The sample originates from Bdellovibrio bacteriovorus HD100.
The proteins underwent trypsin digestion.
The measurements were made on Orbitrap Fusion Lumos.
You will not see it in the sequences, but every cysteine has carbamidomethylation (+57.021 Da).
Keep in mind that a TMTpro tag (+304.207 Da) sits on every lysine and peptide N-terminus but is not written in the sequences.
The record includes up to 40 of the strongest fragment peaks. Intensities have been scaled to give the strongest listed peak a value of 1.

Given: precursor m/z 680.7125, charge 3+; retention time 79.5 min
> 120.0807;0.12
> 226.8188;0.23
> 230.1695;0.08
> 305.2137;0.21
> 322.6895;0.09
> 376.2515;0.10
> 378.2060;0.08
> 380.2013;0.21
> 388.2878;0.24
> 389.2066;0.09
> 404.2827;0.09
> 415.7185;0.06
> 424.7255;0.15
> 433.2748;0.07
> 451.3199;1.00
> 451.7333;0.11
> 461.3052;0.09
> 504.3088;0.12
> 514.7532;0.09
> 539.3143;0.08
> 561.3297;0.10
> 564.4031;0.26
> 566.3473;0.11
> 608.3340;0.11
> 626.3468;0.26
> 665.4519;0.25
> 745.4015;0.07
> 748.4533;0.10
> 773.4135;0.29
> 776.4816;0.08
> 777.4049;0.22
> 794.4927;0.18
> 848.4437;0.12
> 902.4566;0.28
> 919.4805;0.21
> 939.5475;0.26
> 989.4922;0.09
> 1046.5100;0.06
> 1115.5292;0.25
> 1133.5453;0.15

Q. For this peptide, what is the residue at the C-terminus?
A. The residue is lysine (K).

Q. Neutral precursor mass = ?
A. That works out to 2039.116 Da: (m/z − 1.00728) × 3.

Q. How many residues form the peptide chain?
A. It has 13 residues.

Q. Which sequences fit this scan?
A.
#1 SFSFESGSLETLK: high

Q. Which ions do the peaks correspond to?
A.
451.3199 y1
773.4135 b4
902.4566 b5
626.3468 b3
564.4031 y2
665.4519 y3
1115.5292 b8-H2O
305.2137 cleaved tag
794.4927 y4
1133.5453 b8
120.0807 F immonium
608.3340 b3-H2O
989.4922 b6
539.3143 b2
776.4816 y4-H2O
1046.5100 b7
Probable co-eluting peptide: AGAGTDAAIDSLKPYLDK (4+), giving b2 433.2748, b3 504.3088, b4 561.3297, y2 566.3473, b6 777.4049, b7 848.4437, b8 919.4805, y5 939.5475